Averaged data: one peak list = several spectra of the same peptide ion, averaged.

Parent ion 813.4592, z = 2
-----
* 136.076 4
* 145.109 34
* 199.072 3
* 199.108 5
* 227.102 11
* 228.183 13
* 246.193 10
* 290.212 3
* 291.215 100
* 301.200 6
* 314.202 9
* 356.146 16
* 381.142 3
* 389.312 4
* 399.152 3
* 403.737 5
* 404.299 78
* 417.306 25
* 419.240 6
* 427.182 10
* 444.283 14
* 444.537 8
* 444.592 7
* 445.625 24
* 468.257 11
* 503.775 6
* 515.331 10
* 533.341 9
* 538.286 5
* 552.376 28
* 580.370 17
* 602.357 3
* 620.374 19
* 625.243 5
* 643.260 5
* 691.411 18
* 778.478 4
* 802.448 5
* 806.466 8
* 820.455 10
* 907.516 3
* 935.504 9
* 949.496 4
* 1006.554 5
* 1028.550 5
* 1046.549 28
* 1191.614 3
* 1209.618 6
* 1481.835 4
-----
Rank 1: [iTRAQ4plex]-K[iTRAQ4plex]YPEEASELK[iTRAQ4plex] [0.99]
PTMs: an iTRAQ 4-plex tag on the N-terminus, an iTRAQ 4-plex tag on K1 and an iTRAQ 4-plex tag on K10 | Molecular formula: C65[13C]9H120N15[15N]3O22 | Theoretical neutral mass: 1624.9038 Da | Cleavages seen: 9 of 9 | Taxon: Arabidopsis thaliana | Order taken from the database: none
Assigned peaks: Imm-Y 136.076, cleaved tag 145.109, internal-PE-28 199.108, internal-PE 227.102, y1 291.215, internal-PEE 356.146, a1 389.312, y2 404.299, b1 417.306, internal-PEEA 427.182, b5^2 468.257, b6^2 503.775, y3-18 515.331, y3 533.341, b7-18^2 538.286, a2 552.376, b2 580.370, y4-18 602.357, y4 620.374, internal-PEEASE 643.260, y5 691.411, a4 778.478, y6-18 802.448, b4 806.466, y6 820.455, a5 907.516, b5 935.504, y7 949.496, b6 1006.554, y8 1046.549, y9 1209.618

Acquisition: Taxonomy: Arabidopsis thaliana. Note that fragmentation was by HCD.